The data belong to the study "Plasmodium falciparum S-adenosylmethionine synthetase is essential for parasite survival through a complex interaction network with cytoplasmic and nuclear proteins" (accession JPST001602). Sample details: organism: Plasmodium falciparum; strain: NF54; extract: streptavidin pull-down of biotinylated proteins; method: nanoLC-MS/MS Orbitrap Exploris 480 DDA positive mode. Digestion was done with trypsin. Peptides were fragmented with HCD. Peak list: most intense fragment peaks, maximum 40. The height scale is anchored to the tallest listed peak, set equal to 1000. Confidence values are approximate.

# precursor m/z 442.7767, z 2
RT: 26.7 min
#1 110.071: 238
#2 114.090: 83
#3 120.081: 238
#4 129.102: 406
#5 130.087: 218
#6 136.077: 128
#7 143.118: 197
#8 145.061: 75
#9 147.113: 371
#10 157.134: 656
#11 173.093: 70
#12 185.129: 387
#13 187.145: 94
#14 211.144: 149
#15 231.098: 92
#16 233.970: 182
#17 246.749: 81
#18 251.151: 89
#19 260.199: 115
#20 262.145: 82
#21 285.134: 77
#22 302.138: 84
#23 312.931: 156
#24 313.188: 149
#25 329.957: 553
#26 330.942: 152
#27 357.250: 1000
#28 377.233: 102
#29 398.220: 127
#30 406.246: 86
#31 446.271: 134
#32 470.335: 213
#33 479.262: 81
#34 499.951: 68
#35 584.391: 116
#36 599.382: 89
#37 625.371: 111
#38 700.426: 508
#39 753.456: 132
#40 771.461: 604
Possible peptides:
* IATELPLK | 0.99
Molecular formula: C41H73N9O12
Calculated monoisotopic mass: 883.5379 Da
Precursor mass error: +1.1 ppm
Intensity explained: 61%
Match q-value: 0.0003
Observed mass: 883.539 Da
Order not fixed by the main ion series: none
Peak assignments:
#1 110.071: 238 <?>
#2 114.090: 83 <?>
#3 120.081: 238 <?>
#4 129.102: 406 <y1-H2O>
#5 130.087: 218 <y1-NH3>
#6 136.077: 128 <?>
#7 143.118: 197 <?>
#8 145.061: 75 <?>
#9 147.113: 371 <y1>
#10 157.134: 656 <a2>
#11 173.093: 70 <internal AT>
#12 185.129: 387 <b2>
#13 187.145: 94 <?>
#14 211.144: 149 <internal LP>
#15 231.098: 92 <internal TE>
#16 233.970: 182 <?>
#17 246.749: 81 <?>
#18 251.151: 89 <?>
#19 260.199: 115 <y2>
#20 262.145: 82 <?>
#21 285.134: 77 <?>
#22 302.138: 84 <internal ATE>
#23 312.931: 156 <?>
#24 313.188: 149 <?>
#25 329.957: 553 <?>
#26 330.942: 152 <?>
#27 357.250: 1000 <y3>
#28 377.233: 102 <y7-H2O²⁺>
#29 398.220: 127 <?>
#30 406.246: 86 <?>
#31 446.271: 134 <?>
#32 470.335: 213 <y4>
#33 479.262: 81 <?>
#34 499.951: 68 <?>
#35 584.391: 116 <?>
#36 599.382: 89 <y5>
#37 625.371: 111 <?>
#38 700.426: 508 <y6>
#39 753.456: 132 <y7-H2O>
#40 771.461: 604 <y7>